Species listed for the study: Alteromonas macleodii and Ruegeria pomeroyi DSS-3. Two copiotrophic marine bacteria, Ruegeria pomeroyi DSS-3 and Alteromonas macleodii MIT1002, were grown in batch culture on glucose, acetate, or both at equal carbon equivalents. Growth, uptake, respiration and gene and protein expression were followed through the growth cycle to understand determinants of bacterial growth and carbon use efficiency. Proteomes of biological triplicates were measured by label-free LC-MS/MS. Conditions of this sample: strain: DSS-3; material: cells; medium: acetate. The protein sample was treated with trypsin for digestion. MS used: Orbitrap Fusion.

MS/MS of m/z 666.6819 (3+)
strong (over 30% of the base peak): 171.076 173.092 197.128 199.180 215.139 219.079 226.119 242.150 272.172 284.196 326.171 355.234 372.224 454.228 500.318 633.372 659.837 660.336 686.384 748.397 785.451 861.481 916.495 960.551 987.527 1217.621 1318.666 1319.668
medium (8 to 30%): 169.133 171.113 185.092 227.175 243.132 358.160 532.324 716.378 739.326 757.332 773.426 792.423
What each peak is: y2 = 272.172, y4 = 532.324, y5 = 633.372, y6 = 748.397, y7 = 861.481, y8 = 960.551, a2 = 219.079, PAG internal = 226.119, AGL internal = 242.150, PVE internal = 326.171, PVEQ internal = 454.228
Proposed peptide: DMPVEQPAGLVLDTFLPR [0.90]
Mods: none
Chemical formula: C90H144N22O27S
Calculated mass: 1997.0292 Da
Precursor error: -2.7 ppm
Bond coverage: 6 of 17
Protein: Porphobilinogen deaminase (hemC, Q5LMB4)
Order not shown by the fragments: D1-L10, F15-L16, P17-R18
Likely interfering peptide: TALEDASSVAGLLITTEAMVADKPQK (4+), giving b2 = 173.092, y3 = 372.224, y4 = 500.318, y6 = 686.384, y7 = 785.451, y8 = 916.495, y9 = 987.527, y11 = 1217.621, y12 = 1318.666